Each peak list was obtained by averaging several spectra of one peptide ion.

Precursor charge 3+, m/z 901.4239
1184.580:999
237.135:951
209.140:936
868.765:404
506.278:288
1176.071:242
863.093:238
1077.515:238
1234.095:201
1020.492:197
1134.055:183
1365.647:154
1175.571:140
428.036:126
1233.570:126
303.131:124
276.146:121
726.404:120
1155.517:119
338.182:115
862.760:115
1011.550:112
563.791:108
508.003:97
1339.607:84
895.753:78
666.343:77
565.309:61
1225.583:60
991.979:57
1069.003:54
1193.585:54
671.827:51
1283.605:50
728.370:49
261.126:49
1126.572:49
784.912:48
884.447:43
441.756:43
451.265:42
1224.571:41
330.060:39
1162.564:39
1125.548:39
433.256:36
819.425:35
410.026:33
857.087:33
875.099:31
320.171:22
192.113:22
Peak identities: [(192.113, "y3^2"), (726.404, "y6"), (441.756, "y7^2"), (1011.550, "y8"), (506.278, "y8^2"), (1126.572, "y9"), (563.791, "y9^2"), (671.827, "y11^2"), (728.370, "y12^2"), (784.912, "y13^2"), (1233.570, "y21^2"), (237.135, "b2"), (338.182, "b3"), (451.265, "b4"), (565.309, "b5"), (1224.571, "y10-NH3"), (819.425, "y14-H3PO4^2"), (991.979, "y17-H3PO4^2"), (1020.492, "y18-H3PO4^2"), (1077.515, "y19-H3PO4^2"), (1134.055, "y20-H3PO4^2"), (1184.580, "y21-H3PO4^2"), (320.171, "b3-H2O"), (433.256, "b4-H2O"), (209.140, "a2"), (868.765, "precursor-H3PO4^3"), (895.753, "precursor-NH3^3"), (1225.583, "y10-NH3 iso1")]
Candidate: HVTLNGSEES[+79.9663]IITDDERPFVAHR
Confidence: 0.80
Other contenders: HVTLNGS[+79.9663]EESIITDDERPFVAHR - 0.20
Too few site-determining ions to place the modification firmly.

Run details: Biological source: Escherichia coli. MS/MS fragmentation: HCD.